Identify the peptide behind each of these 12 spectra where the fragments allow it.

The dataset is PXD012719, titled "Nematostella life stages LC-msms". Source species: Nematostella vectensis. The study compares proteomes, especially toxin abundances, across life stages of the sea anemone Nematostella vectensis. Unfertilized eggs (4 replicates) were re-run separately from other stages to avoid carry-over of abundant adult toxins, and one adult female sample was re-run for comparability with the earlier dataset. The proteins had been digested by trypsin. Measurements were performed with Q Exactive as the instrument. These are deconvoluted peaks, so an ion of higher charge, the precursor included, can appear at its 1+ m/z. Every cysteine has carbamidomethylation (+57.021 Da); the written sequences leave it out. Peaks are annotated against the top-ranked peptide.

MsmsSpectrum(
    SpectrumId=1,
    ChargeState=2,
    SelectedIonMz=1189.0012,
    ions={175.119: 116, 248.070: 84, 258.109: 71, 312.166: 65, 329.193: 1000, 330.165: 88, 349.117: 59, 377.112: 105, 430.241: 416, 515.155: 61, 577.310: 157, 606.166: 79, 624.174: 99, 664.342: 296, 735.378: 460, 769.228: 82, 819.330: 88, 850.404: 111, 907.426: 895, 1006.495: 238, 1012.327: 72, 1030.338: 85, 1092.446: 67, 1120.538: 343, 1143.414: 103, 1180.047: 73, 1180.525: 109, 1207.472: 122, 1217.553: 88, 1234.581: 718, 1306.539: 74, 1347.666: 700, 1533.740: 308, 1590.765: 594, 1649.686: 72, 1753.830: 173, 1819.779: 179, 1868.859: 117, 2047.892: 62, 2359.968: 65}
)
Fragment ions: -
Leading candidate: not identified

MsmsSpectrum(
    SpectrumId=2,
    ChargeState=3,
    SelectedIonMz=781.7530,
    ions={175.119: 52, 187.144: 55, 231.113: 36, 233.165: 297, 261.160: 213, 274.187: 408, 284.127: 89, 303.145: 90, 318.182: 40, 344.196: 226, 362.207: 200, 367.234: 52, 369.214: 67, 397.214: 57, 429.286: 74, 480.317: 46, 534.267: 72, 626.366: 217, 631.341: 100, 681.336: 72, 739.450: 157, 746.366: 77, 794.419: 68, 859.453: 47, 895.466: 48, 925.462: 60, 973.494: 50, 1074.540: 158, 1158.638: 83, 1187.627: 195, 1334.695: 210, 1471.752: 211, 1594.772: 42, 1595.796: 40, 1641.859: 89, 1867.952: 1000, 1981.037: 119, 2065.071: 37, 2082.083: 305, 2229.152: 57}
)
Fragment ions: -
Leading candidate: not identified

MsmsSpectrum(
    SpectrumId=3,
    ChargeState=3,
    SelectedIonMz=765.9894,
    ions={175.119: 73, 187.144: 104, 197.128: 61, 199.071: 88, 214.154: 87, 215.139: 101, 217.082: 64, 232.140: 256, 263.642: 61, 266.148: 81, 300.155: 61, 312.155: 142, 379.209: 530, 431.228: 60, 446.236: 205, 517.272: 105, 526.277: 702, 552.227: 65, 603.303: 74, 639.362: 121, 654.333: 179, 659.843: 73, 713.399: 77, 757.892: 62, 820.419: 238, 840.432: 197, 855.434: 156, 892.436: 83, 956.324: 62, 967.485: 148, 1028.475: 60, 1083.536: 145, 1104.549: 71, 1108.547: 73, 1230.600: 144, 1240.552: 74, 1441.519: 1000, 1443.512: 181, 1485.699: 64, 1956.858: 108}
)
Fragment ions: -
Leading candidate: unidentified

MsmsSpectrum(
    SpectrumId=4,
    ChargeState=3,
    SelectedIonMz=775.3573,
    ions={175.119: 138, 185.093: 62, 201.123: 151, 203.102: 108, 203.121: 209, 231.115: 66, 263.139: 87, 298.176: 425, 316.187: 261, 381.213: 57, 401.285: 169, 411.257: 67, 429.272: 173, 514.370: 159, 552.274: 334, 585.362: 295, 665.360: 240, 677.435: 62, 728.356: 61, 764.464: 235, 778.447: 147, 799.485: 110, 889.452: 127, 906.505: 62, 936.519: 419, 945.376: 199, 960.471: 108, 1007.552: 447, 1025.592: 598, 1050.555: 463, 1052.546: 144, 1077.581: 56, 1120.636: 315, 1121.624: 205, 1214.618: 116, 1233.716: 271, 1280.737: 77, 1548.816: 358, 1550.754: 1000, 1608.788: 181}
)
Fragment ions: -
Leading candidate: none found

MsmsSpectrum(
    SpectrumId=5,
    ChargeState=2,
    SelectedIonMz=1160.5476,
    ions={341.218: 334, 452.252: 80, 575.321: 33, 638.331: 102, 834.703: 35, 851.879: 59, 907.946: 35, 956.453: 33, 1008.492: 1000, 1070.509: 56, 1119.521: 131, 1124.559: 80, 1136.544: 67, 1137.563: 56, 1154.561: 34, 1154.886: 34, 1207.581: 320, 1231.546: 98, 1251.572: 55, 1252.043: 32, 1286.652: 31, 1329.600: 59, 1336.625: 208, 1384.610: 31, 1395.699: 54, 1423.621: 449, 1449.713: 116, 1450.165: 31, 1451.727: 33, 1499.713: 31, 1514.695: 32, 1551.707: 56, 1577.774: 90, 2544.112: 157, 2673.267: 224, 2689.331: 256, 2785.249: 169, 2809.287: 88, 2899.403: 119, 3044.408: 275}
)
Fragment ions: -
Leading candidate: not identified

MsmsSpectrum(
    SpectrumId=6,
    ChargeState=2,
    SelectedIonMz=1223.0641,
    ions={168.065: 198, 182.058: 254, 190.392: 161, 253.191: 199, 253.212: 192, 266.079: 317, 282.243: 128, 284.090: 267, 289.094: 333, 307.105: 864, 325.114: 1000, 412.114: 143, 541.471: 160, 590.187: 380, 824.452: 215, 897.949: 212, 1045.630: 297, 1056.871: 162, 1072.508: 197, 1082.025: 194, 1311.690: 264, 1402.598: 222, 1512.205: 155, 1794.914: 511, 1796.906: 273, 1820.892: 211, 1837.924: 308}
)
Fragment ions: -
Leading candidate: no reliable match

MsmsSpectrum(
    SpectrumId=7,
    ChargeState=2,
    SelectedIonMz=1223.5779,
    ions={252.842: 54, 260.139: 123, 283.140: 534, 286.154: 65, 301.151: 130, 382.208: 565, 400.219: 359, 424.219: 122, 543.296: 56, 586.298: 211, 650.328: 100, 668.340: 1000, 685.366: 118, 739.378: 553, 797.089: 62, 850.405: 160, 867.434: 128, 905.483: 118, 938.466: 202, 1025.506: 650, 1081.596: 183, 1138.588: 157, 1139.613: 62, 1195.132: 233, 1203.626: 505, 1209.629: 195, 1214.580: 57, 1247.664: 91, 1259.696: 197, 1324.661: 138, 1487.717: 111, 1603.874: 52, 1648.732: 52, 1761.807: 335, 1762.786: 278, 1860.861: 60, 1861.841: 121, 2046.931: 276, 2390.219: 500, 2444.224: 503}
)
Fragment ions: -
Leading candidate: no reliable match

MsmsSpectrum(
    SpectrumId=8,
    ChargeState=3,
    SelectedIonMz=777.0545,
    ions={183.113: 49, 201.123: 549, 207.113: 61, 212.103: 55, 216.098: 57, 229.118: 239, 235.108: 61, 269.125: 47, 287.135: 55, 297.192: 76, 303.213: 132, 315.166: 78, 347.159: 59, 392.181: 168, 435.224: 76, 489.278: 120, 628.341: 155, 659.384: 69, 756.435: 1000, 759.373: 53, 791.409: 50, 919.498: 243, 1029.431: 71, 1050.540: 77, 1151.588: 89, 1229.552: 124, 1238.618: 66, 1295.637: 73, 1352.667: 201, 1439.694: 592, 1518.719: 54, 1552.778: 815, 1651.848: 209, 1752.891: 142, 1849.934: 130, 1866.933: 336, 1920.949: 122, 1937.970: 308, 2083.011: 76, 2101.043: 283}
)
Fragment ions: -
Leading candidate: unknown

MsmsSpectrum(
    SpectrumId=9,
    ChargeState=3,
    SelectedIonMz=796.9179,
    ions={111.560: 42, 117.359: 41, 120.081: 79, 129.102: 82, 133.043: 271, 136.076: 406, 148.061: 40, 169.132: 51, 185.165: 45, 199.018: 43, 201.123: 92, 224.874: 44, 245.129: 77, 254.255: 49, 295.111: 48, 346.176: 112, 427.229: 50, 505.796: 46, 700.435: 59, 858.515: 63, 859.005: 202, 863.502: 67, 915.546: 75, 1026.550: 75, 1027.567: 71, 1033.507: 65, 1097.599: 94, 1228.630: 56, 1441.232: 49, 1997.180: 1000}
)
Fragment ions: -
Leading candidate: no peptide assigned

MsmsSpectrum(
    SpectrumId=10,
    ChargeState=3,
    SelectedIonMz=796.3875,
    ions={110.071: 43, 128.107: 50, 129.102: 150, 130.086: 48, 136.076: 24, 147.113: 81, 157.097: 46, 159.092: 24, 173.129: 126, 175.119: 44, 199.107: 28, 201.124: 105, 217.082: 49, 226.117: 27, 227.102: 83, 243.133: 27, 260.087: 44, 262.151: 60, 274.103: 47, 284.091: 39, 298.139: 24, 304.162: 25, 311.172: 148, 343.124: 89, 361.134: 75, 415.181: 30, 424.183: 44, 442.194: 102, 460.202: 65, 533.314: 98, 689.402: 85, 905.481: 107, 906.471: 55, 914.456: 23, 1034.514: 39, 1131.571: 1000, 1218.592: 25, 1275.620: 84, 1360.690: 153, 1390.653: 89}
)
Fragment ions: -
Leading candidate: no reliable match

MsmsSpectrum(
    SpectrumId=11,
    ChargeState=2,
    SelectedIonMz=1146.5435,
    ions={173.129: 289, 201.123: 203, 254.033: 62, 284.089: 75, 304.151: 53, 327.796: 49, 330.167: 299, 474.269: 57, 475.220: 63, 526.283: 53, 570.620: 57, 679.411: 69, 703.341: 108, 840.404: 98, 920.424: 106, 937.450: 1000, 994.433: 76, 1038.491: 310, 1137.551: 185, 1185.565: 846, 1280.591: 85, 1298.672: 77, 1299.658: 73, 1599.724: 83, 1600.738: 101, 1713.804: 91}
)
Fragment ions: -
Leading candidate: no peptide assigned

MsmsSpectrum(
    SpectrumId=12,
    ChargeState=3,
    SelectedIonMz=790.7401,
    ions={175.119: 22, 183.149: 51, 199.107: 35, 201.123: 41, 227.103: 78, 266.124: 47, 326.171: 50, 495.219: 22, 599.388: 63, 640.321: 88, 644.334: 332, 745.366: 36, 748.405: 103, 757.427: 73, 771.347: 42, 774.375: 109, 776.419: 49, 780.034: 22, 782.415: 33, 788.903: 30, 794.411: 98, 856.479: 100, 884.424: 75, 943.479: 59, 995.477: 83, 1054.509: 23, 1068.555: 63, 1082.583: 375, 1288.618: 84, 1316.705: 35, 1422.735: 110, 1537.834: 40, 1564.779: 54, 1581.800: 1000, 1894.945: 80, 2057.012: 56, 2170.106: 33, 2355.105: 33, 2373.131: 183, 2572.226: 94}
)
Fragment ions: 774.375: y7, 794.411: b7-17, 1288.618: y13, 199.107: b2, 175.119: y1
Leading candidate: TPSFHLKVTATDAGGLQGEGEVR (60%)